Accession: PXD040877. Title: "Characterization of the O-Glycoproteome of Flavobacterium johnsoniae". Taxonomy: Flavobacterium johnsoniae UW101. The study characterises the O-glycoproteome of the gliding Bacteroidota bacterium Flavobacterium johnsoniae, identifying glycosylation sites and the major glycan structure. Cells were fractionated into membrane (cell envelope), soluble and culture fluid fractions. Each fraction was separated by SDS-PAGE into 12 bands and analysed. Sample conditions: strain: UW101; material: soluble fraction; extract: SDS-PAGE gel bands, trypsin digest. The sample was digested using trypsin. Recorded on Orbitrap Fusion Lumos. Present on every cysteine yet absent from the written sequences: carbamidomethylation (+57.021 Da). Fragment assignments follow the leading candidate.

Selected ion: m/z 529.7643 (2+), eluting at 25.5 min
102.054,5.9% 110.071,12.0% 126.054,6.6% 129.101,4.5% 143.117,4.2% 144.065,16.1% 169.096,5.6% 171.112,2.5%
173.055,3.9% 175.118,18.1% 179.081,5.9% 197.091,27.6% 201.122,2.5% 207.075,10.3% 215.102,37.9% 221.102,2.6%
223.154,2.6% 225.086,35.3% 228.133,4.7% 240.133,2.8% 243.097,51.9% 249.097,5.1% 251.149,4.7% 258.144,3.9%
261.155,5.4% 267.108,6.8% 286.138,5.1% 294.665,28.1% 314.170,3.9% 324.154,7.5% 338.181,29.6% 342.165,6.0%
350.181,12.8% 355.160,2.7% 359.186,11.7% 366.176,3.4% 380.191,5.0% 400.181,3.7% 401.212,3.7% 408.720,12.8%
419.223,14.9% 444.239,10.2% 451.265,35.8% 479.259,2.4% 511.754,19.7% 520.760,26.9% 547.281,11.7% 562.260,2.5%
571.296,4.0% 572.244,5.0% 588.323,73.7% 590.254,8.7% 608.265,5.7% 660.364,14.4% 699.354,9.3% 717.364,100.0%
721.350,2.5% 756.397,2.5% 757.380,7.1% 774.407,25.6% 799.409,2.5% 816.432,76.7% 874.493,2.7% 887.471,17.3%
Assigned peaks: 175.118: y1+, 338.181: y2+, 451.265: y3+, 588.323: y4+, 294.665: y4++, 717.364: y5+, 359.186: y5++, 816.432: y6+, 408.720: y6++, 887.471: y7+, 444.239: y7++, 243.097: b2+, 342.165: b3+, 608.265: b5+, 721.350: b6+, 571.296: y4-NH3+, 699.354: y5-H2O+, 350.181: y5-H2O++, 799.409: y6-NH3+, 225.086: b2-H2O+, 324.154: b3-H2O+, 590.254: b5-H2O+, 144.065: a1+, 215.102: a2+, 314.170: a3+, 520.760: p-H2O++, 143.117: internal AV-CO, 171.112: internal AV, 223.154: internal HI-CO, 249.097: internal EH-H2O, 251.149: internal HI, 267.108: internal EH, 366.176: internal VEH, 380.191: internal EHI, 479.259: internal VEHI, 102.054: imm E, 110.071: imm H
Peptide: (ac)-EAVEHIYR (85%)
Chemical formula: C47H71N13O15
Monoisotopic mass: 1057.5193 Da
Error: -4.9 ppm
Explained intensity: 77%
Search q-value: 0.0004
Order not shown by the fragments: none